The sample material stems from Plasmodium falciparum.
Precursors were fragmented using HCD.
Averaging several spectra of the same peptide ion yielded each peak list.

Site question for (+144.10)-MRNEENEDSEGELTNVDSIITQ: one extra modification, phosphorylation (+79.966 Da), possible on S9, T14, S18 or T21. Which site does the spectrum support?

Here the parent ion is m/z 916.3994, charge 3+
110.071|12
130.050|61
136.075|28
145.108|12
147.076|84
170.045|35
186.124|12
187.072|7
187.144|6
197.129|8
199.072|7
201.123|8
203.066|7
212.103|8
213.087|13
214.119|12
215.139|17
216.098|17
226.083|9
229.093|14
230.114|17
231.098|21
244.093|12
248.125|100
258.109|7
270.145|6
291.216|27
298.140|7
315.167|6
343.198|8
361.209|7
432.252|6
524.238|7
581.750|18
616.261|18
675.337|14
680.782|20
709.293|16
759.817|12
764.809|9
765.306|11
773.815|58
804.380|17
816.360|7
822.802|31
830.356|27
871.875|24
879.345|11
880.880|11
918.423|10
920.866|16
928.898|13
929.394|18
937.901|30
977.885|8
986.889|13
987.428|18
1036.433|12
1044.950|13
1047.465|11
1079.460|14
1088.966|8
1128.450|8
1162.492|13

Site: S9. Peptide: (+144.10)-MRNEENEDS(+79.97)EGELTNVDSIITQ. For b12++ at 822.802 and b13++ at 879.345, S9 gives a match and placement on T14 gives none. The assignment to S9 agrees with b12++ at 822.802, b15++ at 986.889 and b16++ at 1036.433, while the assignment to S18 does not. S9, not T21, is consistent with y2 at 248.125, b12++ at 822.802 and b15++ at 986.889.

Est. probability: 0.99
Fragment annotation: 248.13: y2 | 147.08: y1 | 130.05: y1-NH3 | 773.82: b12-H3PO4++ | 822.80: b12++ | 937.90: b15-H3PO4++ | 830.36: b13-H3PO4++ | 231.10: y2-NH3 | 680.78: b10-H3PO4++ | 616.26: b9-H3PO4++ | 581.75: b8++ | 987.43: b16-H3PO4++ | 230.11: y2-H2O | 216.10: int TN | 804.38: b5 | 215.14: int LT | 709.29: b11-H3PO4++ | 920.87: b14-H2O++ | 675.34: b4 | 1162.49: b8 | 1044.95: b17-H3PO4++ | 986.89: b15++ | 145.11: whole tag | 186.12: int NV-CO | 214.12: int NV | 244.09: int NE | 1036.43: b16++ | 1047.47: b7 | 880.88: b14-H3PO4++ | 879.35: b13++ | 918.42: b6 | 226.08: int NE-H2O | 1128.45: b18-H2O++ | 201.12: int SI | 343.20: y3-H2O | 197.13: int LT-H2O | 977.89: b15-H2O++ | 187.07: int EG | 361.21: y3 | 203.07: int DS | 524.24: b7++ | 432.25: b2 | 187.14: int LT-CO | 315.17: int TNV